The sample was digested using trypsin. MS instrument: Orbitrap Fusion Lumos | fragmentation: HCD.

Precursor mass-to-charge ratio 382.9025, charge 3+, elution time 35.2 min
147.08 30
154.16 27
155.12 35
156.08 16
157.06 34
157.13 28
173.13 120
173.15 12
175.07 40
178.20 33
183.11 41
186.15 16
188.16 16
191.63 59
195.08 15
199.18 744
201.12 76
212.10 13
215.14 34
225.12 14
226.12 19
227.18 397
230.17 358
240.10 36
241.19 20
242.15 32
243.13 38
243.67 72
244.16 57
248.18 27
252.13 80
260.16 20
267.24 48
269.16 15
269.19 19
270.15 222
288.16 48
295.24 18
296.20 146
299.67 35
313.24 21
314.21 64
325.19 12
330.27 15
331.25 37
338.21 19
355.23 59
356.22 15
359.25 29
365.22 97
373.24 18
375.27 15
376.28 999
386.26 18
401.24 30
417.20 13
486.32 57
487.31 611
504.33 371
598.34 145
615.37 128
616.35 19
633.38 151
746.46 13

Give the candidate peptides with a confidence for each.
* IISSIEQK[TMT6plex] [almost certain]

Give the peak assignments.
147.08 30 SS-CO internal
154.16 27 none
155.12 35 none
156.08 16 none
157.06 34 SS-H2O internal
157.13 28 none
173.13 120 IS-CO internal
173.15 12 none
175.07 40 SS internal
178.20 33 none
183.11 41 IS-H2O internal
186.15 16 none
188.16 16 none
191.63 59 none
195.08 15 none
199.18 744 a2
201.12 76 IS internal
212.10 13 none
215.14 34 IE-CO internal
225.12 14 IE-H2O internal
226.12 19 none
227.18 397 b2
230.17 358 whole tag
240.10 36 none
241.19 20 none
242.15 32 none
243.13 38 IE internal
243.67 72 none
244.16 57 y2-NH3++
248.18 27 none
252.13 80 none
260.16 20 none
267.24 48 none
269.16 15 none
269.19 19 none
270.15 222 ISS-H2O internal
288.16 48 ISS internal
295.24 18 none
296.20 146 b3-H2O
299.67 35 none
313.24 21 none
314.21 64 b3
325.19 12 none
330.27 15 none
331.25 37 none
338.21 19 none
355.23 59 none
356.22 15 none
359.25 29 y1-NH3
365.22 97 y4-NH3++
373.24 18 a4
375.27 15 none
376.28 999 y1
386.26 18 none
401.24 30 b4
417.20 13 SSIE internal
486.32 57 y2-H2O
487.31 611 y2-NH3
504.33 371 y2
598.34 145 none
615.37 128 y3-H2O
616.35 19 y3-NH3
633.38 151 y3
746.46 13 y4

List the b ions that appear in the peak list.
b2, b3 and b4.

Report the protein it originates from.
14-3-3 protein epsilon (Ywhae, P62259), residues 62 to 69.